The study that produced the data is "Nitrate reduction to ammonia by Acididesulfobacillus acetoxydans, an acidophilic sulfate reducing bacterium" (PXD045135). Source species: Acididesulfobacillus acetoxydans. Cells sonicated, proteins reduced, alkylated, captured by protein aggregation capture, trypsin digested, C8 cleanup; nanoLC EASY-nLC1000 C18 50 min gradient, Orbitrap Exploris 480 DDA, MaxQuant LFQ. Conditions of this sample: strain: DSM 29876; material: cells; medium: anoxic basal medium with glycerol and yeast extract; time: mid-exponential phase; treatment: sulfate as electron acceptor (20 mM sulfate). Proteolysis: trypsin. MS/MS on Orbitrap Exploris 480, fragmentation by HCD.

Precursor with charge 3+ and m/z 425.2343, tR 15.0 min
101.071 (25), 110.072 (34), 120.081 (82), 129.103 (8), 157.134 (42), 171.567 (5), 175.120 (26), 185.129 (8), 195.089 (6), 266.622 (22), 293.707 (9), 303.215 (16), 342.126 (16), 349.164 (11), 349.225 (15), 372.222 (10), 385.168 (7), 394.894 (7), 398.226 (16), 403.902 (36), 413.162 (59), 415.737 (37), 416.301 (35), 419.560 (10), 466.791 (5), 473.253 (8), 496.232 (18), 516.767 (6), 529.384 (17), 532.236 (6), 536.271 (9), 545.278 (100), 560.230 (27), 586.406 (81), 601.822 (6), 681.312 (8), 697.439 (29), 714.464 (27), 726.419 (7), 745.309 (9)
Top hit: HGM[+15.9949]AFQGLLKR, probability 99%
Mods: oxidation on M3
Elemental formula: C56H92N18O14S
Calculated mass: 1272.6761 Da
Backbone bonds with an ion: 9 of 10
Order taken from the database: H1-G2
Interpreted peaks:
101.071 25 Q immonium
110.072 34 H immonium
120.081 82 F immonium
129.103 8 none
157.134 42 none
171.567 5 b3(2+)
175.120 26 y1
185.129 8 none
195.089 6 b2
266.622 22 none
293.707 9 y5(2+)
303.215 16 y2
342.126 16 b3
349.164 11 b4-CH4SO
349.225 15 y6-NH3(2+)
372.222 10 none
385.168 7 a4
394.894 7 none
398.226 16 none
403.902 36 p-CH4SO(3+)
413.162 59 b4
415.737 37 none
416.301 35 y3
419.560 10 p-NH3(3+)
466.791 5 y8(2+)
473.253 8 none
496.232 18 b5-CH4SO
516.767 6 none
529.384 17 y4
532.236 6 a5
536.271 9 none
545.278 100 none
560.230 27 b5
586.406 81 y5
601.822 6 none
681.312 8 b7-CH4SO
697.439 29 y6-NH3
714.464 27 y6
726.419 7 none
745.309 9 b7